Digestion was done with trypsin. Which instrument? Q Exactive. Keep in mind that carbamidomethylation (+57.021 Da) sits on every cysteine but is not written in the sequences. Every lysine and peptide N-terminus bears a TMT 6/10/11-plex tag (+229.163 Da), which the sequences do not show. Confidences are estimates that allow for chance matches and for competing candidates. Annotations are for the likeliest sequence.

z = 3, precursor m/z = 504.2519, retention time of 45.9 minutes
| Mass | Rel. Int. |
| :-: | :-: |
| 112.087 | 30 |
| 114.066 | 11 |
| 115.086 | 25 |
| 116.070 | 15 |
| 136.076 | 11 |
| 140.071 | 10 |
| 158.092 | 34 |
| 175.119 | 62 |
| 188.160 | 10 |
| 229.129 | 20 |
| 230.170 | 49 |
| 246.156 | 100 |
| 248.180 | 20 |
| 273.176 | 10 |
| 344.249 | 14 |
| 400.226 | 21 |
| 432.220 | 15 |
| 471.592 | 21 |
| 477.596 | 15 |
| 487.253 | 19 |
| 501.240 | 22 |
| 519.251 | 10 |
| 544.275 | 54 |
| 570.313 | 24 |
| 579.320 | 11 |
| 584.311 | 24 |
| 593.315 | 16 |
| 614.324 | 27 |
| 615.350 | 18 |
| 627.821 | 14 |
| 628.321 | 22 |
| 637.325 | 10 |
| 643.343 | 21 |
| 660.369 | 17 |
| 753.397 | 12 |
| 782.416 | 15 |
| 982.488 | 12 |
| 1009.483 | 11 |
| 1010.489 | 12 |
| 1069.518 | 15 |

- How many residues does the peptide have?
  Length: 11 residues.

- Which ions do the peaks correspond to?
  175.119 [y1 +R]; 246.156 [y2 +A]; 432.220 [y4 +GE]; 487.253 [b2 +PC]; 544.275 [b3 +G]; 643.343 [b4 +V]; 400.226 [b5 2+ +R]; 158.092 [y1-NH3]; 229.129 [y2-NH3]; 501.240 [y5-H3PO4]; 614.324 [y6-H3PO4]; 782.416 [b5-NH3]; 584.311 [b9-H3PO4 2+]; 615.350 [a4]; 471.592 [precursor-H3PO4 3+]; 112.087 [immonium R-NH3]; 230.170 [cleaved tag]

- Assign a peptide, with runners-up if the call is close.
  PCGVRLS(+79.97)GEAR
How sure: almost certain, 99%

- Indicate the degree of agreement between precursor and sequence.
  The calculated m/z is 504.2515, so the error is +0.8 ppm.

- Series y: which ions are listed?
  y1, y2 and y4.

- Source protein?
  Proteasome activator complex subunit 2 (PSME2, Q9UL46), residues 4 to 14.